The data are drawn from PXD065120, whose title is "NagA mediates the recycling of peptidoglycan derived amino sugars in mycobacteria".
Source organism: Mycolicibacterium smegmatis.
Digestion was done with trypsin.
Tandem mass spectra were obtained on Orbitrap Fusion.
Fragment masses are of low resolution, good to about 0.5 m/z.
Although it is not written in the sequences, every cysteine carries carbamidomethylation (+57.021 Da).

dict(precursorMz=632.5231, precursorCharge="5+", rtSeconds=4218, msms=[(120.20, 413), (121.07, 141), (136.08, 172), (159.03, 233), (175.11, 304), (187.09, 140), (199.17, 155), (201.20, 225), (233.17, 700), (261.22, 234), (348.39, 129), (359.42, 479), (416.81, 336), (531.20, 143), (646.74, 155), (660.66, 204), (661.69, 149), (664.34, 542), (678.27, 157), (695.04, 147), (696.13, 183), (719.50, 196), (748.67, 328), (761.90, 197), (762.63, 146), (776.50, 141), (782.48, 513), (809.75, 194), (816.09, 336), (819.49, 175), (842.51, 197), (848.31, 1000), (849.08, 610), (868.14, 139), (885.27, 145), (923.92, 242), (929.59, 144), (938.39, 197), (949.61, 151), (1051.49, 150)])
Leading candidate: FLLDQPTTSAGRHPDSDIFLDDVTVSRR
ID confidence: 99%
Elemental formula: C137H216N40O46
Calculated mass: 3157.5792 Da
Precursor error: -0.0 ppm
Share of listed intensity explained: 49%
Bond coverage: 10 of 27
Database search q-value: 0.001
Protein: Glycogen accumulation regulator GarA (garA, A0QYG2)
Residues: 69-96
Neutral mass: 3157.579 Da
Identified fragments: 120.20 imm. F, 175.11 y1, 233.17 a2, 261.22 b2, 359.42 y6^2+, 416.81 y7^2+, 719.50 y19^3+, 748.67 y20^3+, 782.48 y21^3+, 816.09 y22^3+, 848.31 y23^3+, 868.14 y15^2+, 929.59 y8-18 or y25^3+